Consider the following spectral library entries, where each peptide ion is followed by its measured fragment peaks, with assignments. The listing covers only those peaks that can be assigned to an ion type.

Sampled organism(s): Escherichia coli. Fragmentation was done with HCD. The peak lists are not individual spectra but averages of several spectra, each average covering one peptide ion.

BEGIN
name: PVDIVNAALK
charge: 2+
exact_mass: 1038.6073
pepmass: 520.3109
mass/charge | RA [%] | Annotation
129.102 | 25 | y1-18
130.087 | 16 | y1-17
147.113 | 25 | y1
157.134 | 4 | int AL-28
158.093 | 4 | int NA-28
169.134 | 100 | a2
185.129 | 3 | int AL
186.087 | 7 | int NA
186.124 | 2 | int VN-28
197.129 | 22 | b2
201.124 | 11 | int DI-28
214.119 | 6 | int VN
229.117 | 9 | int DI
257.125 | 9 | int NAA
260.197 | 13 | y2
285.156 | 8 | int VNA
312.156 | 32 | b3
327.203 | 4 | int IVN
331.234 | 10 | y3
356.193 | 6 | int VNAA
370.209 | 4 | int NAAL
397.246 | 5 | a4
398.242 | 3 | int IVNA
402.271 | 9 | y4
425.241 | 7 | b4
442.229 | 6 | int DIVN
499.289 | 2 | y5-17
516.315 | 12 | y5
615.383 | 12 | y6
638.351 | 4 | b6
709.390 | 3 | b7
728.467 | 7 | y7
843.494 | 26 | y8
942.563 | 10 | y9
END
Estimated probability: 99%

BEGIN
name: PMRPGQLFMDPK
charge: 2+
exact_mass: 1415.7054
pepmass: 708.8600
mass/charge | RA [%] | Annotation
101.108 | 3 | immonium K
104.053 | 2 | immonium M
112.087 | 1 | immonium R-17
120.081 | 6 | immonium F
129.102 | 19 | y1-18
130.086 | 5 | y1-17
147.113 | 18 | y1
158.093 | 3 | int GQ-28
186.088 | 16 | int GQ
201.106 | 2 | a2
226.155 | 18 | y2-18
227.139 | 2 | y2-17
229.100 | 1 | b2
244.165 | 100 | y2
283.140 | 3 | int PGQ
299.172 | 5 | int GQL
334.171 | 2 | b6^2+
357.207 | 1 | a3
359.192 | 2 | y3
368.175 | 2 | b3-17
385.201 | 8 | b3
390.712 | 3 | b7^2+
394.143 | 1 | int FMD
396.224 | 2 | int PGQL
464.247 | 2 | b8^2+
490.233 | 1 | y4
543.293 | 1 | int PGQLF
587.280 | 2 | b10^2+
650.309 | 1 | b6-17
667.334 | 3 | b6
752.423 | 3 | a7
780.418 | 5 | b7
899.491 | 3 | a8
927.487 | 4 | b8
1030.531 | 6 | a9
1032.519 | 3 | y9
1058.526 | 4 | b9
1156.528 | 3 | b10-17
1173.553 | 94 | b10
END
Estimated probability: 99%